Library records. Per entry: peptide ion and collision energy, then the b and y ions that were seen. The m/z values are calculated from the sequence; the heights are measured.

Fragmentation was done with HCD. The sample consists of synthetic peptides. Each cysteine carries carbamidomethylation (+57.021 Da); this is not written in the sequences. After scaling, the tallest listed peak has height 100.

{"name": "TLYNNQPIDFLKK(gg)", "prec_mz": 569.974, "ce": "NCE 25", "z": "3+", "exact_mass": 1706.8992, "moz": [215.139, 261.156, 378.202, 382.719, 389.251, 487.787, 492.245, 502.335, 551.816, 606.288, 608.838, 649.403, 665.859, 734.347, 747.391, 764.430, 831.400, 877.514, 974.567, 1059.510, 1216.668], "I": [37, 10, 6, 3, 16, 43, 7, 14, 2, 8, 6, 24, 8, 47, 47, 100, 6, 11, 56, 2, 2], "annotation": ["b2+", "y1+", "b3+", "y5++", "y2+", "y7++", "b4+", "y3+", "y8++", "b5+", "y9++", "y4+", "y10++", "b6+", "y11++", "y5+", "b7+", "y6+", "y7+", "b9+", "y9+"]}

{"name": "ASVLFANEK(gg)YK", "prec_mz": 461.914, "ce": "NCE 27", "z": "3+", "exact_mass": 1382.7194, "moz": [147.113, 159.076, 258.145, 310.176, 371.229, 398.203, 433.722, 507.256, 518.297, 552.314, 563.798, 613.332, 656.848, 681.357, 795.400, 866.437, 1013.505, 1126.589], "I": [18, 37, 18, 37, 16, 7, 8, 46, 6, 37, 35, 10, 7, 32, 65, 100, 69, 14], "annotation": ["y1+", "b2+", "b3+", "y2+", "b4+", "y5++", "y6++", "y7++", "b5+", "y3+", "y8++", "y9++", "y10++", "y4+", "y5+", "y6+", "y7+", "y8+"]}

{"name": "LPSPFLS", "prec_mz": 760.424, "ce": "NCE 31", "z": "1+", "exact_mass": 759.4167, "moz": [211.144, 219.134, 298.176, 366.202, 395.229, 463.255, 542.297, 550.287, 647.340, 655.381], "I": [22, 12, 26, 6, 8, 100, 57, 18, 33, 31], "annotation": ["b2+", "y2+", "b3+", "y3+", "b4+", "y4+", "b5+", "y5+", "y6+", "b6+"]}

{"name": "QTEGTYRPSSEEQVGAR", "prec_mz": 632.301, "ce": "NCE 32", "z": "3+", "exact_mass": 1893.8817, "moz": [175.119, 230.114, 246.156, 265.656, 303.178, 402.246, 530.305, 608.307, 659.347, 689.839, 740.363, 768.874, 788.390, 833.395, 875.422, 883.919, 962.454, 1059.506], "I": [12, 8, 2, 1, 27, 20, 19, 18, 16, 49, 25, 100, 5, 94, 10, 29, 3, 17], "annotation": ["y1+", "b2+", "y2+", "y5++", "y3+", "y4+", "y5+", "y11++", "y6+", "y12++", "y13++", "y14++", "y7+", "y15++", "y8+", "y16++", "y9+", "y10+"]}

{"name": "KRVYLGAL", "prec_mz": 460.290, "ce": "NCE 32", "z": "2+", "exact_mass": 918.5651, "moz": [132.102, 203.139, 274.171, 285.203, 330.713, 359.224, 373.245, 384.272, 394.742, 547.335, 660.419, 717.441, 788.478, 791.477], "I": [100, 41, 1, 8, 3, 7, 2, 3, 27, 21, 38, 87, 83, 5], "annotation": ["y1+", "y2+", "b4++", "b2+", "b5++", "b6++", "y4+", "b3+", "b7++", "b4+", "b5+", "b6+", "b7+", "y7+"]}

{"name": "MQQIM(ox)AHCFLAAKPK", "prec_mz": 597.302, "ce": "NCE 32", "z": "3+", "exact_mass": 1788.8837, "moz": [147.113, 244.166, 260.106, 372.261, 388.165, 443.298, 467.763, 514.335, 536.292, 571.811, 627.419, 645.328, 701.870, 765.900, 774.487, 822.396, 829.929, 934.518], "I": [34, 100, 46, 16, 12, 7, 2, 19, 9, 9, 12, 27, 30, 44, 11, 5, 15, 11], "annotation": ["y1+", "y2+", "b2+", "y3+", "b3+", "y4+", "y8++", "y5+", "y9++", "y10++", "y6+", "y11++", "y12++", "y13++", "y7+", "b14++", "y14++", "y8+"]}

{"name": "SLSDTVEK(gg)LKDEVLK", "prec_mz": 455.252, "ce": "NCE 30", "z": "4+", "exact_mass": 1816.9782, "moz": [147.113, 201.123, 260.197, 288.155, 359.265, 366.219, 403.182, 422.761, 438.926, 472.608, 488.308, 504.230, 510.951, 539.961, 543.830, 603.335, 608.351, 657.885, 708.409, 731.430, 765.922, 809.438, 844.514, 1086.652, 1215.694], "I": [24, 33, 15, 4, 5, 3, 6, 4, 2, 2, 8, 19, 1, 1, 25, 11, 100, 45, 58, 9, 22, 8, 10, 2, 2], "annotation": ["y1+", "b2+", "y2+", "b3+", "y3+", "y6++", "b4+", "y7++", "y10+++", "y11+++", "y4+", "b5+", "y12+++", "y13+++", "y8++", "y5+", "y9++", "y10++", "y11++", "y6+", "y12++", "y13++", "y7+", "y8+", "y9+"]}

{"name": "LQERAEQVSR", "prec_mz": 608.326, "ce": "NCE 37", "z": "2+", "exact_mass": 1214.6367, "moz": [175.119, 242.150, 262.151, 423.233, 428.220, 487.754, 489.278, 527.294, 618.321, 689.358, 727.373, 855.432, 954.500, 1041.532], "I": [100, 50, 33, 67, 17, 17, 50, 17, 33, 67, 67, 67, 33, 33], "annotation": ["y1+", "b2+", "y2+", "y7++", "b7++", "y8++", "y4+", "b4+", "y5+", "y6+", "b6+", "b7+", "b8+", "b9+"]}

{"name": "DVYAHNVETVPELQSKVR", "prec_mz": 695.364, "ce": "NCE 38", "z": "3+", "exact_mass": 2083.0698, "moz": [175.119, 215.103, 274.187, 365.732, 378.166, 402.282, 449.203, 478.780, 489.314, 586.262, 617.373, 700.305, 730.457, 799.373, 859.500, 928.416, 956.552, 1029.464, 1055.621, 1156.668], "I": [52, 12, 6, 6, 7, 7, 4, 32, 28, 17, 26, 26, 44, 21, 27, 20, 100, 9, 3, 4], "annotation": ["y1+", "b2+", "y2+", "y6++", "b3+", "y3+", "b4+", "y8++", "y4+", "b5+", "y5+", "b6+", "y6+", "b7+", "y7+", "b8+", "y8+", "b9+", "y9+", "y10+"]}

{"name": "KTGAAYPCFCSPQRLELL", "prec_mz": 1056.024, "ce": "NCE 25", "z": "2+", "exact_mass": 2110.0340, "moz": [429.246, 592.309, 933.935, 990.477], "I": [20, 100, 40, 40], "annotation": ["b5+", "b6+", "b16++", "b17++"]}

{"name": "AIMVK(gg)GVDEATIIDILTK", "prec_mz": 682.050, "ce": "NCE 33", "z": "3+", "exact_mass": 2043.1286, "moz": [147.113, 185.128, 248.160, 316.169, 351.723, 361.245, 408.265, 415.237, 474.329, 589.356, 657.375, 702.440, 864.991, 916.571, 928.492, 930.511, 987.608, 1057.535, 1116.651, 1128.572, 1229.620, 1231.678, 1330.746, 1387.768], "I": [12, 59, 27, 32, 2, 20, 3, 7, 20, 47, 12, 100, 10, 54, 9, 10, 18, 6, 10, 7, 8, 16, 5, 26], "annotation": ["y1+", "b2+", "y2+", "b3+", "y6++", "y3+", "y7++", "b4+", "y4+", "y5+", "b5+", "y6+", "y15++", "y8+", "b8+", "y16++", "y9+", "b9+", "y10+", "b10+", "b11+", "y11+", "y12+", "y13+"]}

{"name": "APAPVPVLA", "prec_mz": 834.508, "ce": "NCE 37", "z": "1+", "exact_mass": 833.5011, "moz": [169.097, 203.139, 240.134, 302.207, 337.187, 399.260, 436.255, 498.329, 533.308, 595.381, 632.377, 745.461], "I": [100, 36, 50, 5, 63, 82, 42, 4, 4, 5, 5, 1], "annotation": ["b2+", "y2+", "b3+", "y3+", "b4+", "y4+", "b5+", "y5+", "b6+", "y6+", "b7+", "b8+"]}

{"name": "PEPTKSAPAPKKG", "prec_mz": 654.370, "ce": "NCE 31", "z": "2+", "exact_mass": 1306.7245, "moz": [204.134, 227.103, 425.203, 429.282, 442.272, 492.795, 500.319, 541.322, 553.298, 597.372, 605.843, 616.854, 640.330, 668.409, 711.367, 755.441, 879.457, 883.536, 984.584, 1081.636, 1104.605], "I": [22, 52, 4, 21, 4, 4, 2, 100, 5, 16, 6, 10, 4, 8, 6, 16, 13, 7, 5, 46, 3], "annotation": ["y2+", "b2+", "b4+", "y4+", "y9++", "y10++", "y5+", "y11++", "b5+", "y6+", "y12++", "b12++", "b6+", "y7+", "b7+", "y8+", "b9+", "y9+", "y10+", "y11+", "b11+"]}

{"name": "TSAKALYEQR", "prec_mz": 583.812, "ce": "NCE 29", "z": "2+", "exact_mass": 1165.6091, "moz": [175.119, 189.087, 303.178, 388.219, 432.220, 454.253, 459.256, 489.772, 533.288, 572.340, 595.283, 708.367, 779.405, 864.446, 907.500, 978.537], "I": [13, 6, 22, 12, 3, 29, 22, 16, 17, 11, 35, 50, 100, 4, 26, 10], "annotation": ["y1+", "b2+", "y2+", "b4+", "y3+", "y7++", "b5+", "y8++", "y9++", "b6+", "y4+", "y5+", "y6+", "b8+", "y7+", "y8+"]}